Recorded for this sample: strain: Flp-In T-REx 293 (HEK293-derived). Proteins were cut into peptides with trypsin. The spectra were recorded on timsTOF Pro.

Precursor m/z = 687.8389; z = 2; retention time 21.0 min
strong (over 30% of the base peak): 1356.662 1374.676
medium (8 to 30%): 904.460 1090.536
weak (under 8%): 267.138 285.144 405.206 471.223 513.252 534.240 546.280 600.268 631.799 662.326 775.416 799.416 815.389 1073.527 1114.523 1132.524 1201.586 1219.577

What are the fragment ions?
534.240 -> y4+ | 662.326 -> y5+ +K | 775.416 -> y6+ +L | 904.460 -> y7+ +E | 1090.536 -> y8+ +W | 1219.577 -> y9+ +E | 285.144 -> b2+ +(ac)-LE | 471.223 -> b3+ +W | 600.268 -> b4+ +E | 1073.527 -> y8-NH3+ | 1201.586 -> y9-H2O+ | 267.138 -> b2-H2O+ | 1374.676 -> precursor+

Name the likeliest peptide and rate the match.
(ac)-LEWELKEEEK 85% or something else 15%